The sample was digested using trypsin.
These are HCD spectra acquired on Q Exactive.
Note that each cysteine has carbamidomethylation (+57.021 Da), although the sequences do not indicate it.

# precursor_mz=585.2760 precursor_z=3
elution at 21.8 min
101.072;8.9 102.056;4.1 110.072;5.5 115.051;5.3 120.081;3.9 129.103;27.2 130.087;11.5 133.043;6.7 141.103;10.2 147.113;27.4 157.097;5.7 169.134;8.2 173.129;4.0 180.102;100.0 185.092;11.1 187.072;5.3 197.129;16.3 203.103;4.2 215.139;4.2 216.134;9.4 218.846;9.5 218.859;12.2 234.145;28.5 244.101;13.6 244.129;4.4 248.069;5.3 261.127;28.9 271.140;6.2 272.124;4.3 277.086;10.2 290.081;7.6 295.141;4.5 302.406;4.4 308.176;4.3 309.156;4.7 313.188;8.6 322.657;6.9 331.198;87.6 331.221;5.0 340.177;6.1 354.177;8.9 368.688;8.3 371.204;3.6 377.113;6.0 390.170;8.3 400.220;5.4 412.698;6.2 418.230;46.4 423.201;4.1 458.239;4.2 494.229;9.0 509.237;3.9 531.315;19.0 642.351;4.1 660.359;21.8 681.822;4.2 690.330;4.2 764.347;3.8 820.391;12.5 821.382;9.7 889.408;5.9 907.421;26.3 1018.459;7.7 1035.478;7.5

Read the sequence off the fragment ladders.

Since the precursor at m/z 585.2760 has charge 3+, its neutral mass is 1752.806 Da.

y ladder as read from the C-terminus, with water plus a proton (19.018) as the base:
y1 147.113: +128.095 = K
y2 234.145: +87.032 = S
y3 331.198: +97.053 = P
y4 418.230: +87.032 = S
y5 531.315: +113.085 = L/I
y6 660.359: +129.044 = E
y7 820.391: +160.032 = C(+57.02)
y8 907.421: +87.030 = S
y9 1035.478: +128.057 = Q
The whole peptide (MH+) lies 718.34 above the last y ion, matching a gap, left open

b-ion ladder, read starting at the N-terminus, from a single proton (1.007):
b2 261.127: +260.120 = possibly L/I + M(+15.99), or P + Y (order not shown)
b3 390.170: +129.043 = E

Given the precursor mass, the b ion at 390.170 and the y ion at 1035.478 break bonds that are 329.17 apart: a gap, left open

That gives {260.120}E{329.17}QSCELSPSK; these steps do not settle the rest. L stands for leucine or isoleucine, which have the same mass.

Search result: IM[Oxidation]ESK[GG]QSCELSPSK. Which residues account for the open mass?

260.120 = IM[Oxidation] (calculated 260.119)
329.17 = SK[GG] (calculated 329.170)
The whole peptide comes to 1752.802 Da, against 1752.806 measured.

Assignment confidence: 0.99
Fragment ions: 331.198 [y3] | 418.230 [y4] | 261.127 [b2] | 234.145 [y2] | 147.113 [y1] | 129.103 [y1-H2O] | 907.421 [y8] | 660.359 [y6] | 531.315 [y5] | 197.129 [b2-CH4SO] | 820.391 [y7] | 130.087 [y1-NH3] | 185.092 [internal-SP] | 277.086 [internal-M[Oxidation]E] | 216.134 [y2-H2O] | 101.072 [imm(Q)] | 313.188 [y3-H2O] | 390.170 [b3] | 1018.459 [y9-NH3] | 290.081 [internal-CE] | 1035.478 [y9] | 133.043 [imm(C(cam))] | 377.113 [internal-SCE] | 889.408 [y8-H2O] | 157.097 [y3-H2O²⁺] | 400.220 [y4-H2O] | 248.069 [internal-SC] | 272.124 [internal-SPS] | 458.239 [internal-SK[GG]Q] | 102.056 [imm(E)] | 642.351 [y6-H2O] | 509.237 [y9-H2O²⁺] | 371.204 [internal-K[GG]Q]